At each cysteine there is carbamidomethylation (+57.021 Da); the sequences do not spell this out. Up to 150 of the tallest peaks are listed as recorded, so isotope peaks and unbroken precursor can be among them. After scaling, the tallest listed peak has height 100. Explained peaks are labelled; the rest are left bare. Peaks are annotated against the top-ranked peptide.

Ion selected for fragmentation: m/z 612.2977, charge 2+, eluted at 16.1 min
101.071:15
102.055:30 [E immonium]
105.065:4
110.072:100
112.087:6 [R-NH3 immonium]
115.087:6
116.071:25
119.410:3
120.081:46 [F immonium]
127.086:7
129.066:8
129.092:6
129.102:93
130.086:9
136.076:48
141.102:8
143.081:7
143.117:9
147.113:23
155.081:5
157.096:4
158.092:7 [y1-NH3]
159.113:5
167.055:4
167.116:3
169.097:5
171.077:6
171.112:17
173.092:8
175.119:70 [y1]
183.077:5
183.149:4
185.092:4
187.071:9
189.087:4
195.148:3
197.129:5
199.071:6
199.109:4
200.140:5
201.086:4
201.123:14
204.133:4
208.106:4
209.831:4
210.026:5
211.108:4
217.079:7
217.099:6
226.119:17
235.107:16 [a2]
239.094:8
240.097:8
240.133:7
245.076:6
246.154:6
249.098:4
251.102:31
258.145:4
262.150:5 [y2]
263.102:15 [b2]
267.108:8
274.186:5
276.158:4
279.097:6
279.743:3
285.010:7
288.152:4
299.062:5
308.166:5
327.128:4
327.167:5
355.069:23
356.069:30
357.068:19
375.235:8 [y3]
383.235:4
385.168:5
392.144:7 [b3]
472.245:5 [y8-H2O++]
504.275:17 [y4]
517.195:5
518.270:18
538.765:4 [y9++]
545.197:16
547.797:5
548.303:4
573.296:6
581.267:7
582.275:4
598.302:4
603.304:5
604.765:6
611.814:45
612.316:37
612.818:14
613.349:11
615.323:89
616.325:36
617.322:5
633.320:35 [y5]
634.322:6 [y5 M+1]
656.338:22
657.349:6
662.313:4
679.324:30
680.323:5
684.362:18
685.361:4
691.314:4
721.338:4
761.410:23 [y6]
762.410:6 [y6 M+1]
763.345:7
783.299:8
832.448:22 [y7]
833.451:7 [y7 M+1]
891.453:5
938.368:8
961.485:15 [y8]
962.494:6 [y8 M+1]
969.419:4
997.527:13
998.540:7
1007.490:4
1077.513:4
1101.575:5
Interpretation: FDEAKEELSR
Match probability: 99%
Modifications: none; Molecular formula: C52H82N14O20; Protein: Uncharacterized protein (PTTT1_LOCUS32557, A0A8J9SCN6); Protein positions: 372-381; Organism: Phaeodactylum tricornutum; Measured neutral mass: 1222.581 Da; Order not shown by the fragments: none

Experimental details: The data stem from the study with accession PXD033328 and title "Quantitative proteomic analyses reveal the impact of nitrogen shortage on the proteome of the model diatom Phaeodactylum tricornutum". The sample was sourced from Phaeodactylum tricornutum. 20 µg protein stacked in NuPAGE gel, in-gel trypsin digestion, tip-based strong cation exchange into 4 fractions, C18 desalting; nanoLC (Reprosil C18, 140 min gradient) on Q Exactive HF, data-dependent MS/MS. Recorded for this sample: strain: Pt1 CCMP2561; material: cells; time: 7 days. Protease for the digest: trypsin. Fragmentation: HCD; instrument: Q Exactive HF.